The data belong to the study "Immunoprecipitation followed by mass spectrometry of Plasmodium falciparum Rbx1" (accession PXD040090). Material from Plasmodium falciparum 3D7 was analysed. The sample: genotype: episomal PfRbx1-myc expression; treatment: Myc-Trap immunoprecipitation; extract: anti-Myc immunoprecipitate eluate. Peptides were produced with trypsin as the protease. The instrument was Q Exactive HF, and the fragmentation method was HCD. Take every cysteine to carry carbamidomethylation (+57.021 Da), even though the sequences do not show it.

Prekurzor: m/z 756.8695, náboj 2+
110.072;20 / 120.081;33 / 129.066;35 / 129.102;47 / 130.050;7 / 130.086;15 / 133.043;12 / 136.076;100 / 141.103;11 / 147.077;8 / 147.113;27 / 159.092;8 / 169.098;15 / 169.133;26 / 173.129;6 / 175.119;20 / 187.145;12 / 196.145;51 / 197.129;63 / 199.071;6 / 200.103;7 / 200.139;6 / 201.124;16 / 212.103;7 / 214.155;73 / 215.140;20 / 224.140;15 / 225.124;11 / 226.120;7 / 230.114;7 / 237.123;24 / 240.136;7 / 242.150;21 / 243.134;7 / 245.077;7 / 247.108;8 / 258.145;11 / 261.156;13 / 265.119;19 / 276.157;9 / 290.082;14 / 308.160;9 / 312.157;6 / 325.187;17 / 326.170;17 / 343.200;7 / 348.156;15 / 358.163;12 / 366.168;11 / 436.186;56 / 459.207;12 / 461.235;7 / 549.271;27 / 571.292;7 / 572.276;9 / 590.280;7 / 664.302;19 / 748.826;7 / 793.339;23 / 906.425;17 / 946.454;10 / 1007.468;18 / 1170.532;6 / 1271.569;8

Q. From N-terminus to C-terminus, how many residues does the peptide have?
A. Residues: 12.

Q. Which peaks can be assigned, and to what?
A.
mz,ion
147.113,y1 +K
276.157,y2 +E
436.186,y3 +C
549.271,y4 +I
664.302,y5 +D
793.339,y6 +E
906.425,y7 +L
1007.468,y8 +T
1170.532,y9 +Y
1271.569,y10 +T
242.150,b2 +QI
343.200,b3 +T
129.102,y1-H2O
130.086,y1-NH3
258.145,y2-H2O
224.140,b2-H2O
225.124,b2-NH3
325.187,b3-H2O
326.170,b3-NH3
590.280,b5-NH3
946.454,b8-H2O
214.155,a2
187.145,int IT-CO
197.129,int IT-H2O
215.140,int IT
237.123,int TY-CO
243.134,int LE
245.077,int ED
247.108,int TY-H2O
265.119,int TY
290.082,int CE
348.156,int TYT-H2O
358.163,int LED
366.168,int TYT
459.207,int TLED
133.043,immonium C(cam)
136.076,immonium Y

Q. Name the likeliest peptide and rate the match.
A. QITYTLEDICEK 99%

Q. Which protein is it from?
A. Niemann-Pick type C1-related protein (NCR1, Q8I266), residues 344 to 355.

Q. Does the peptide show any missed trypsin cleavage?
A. Missed cleavages: none.

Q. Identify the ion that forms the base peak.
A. Peak m/z 136.076 -> immonium Y: the immonium ion of tyrosine.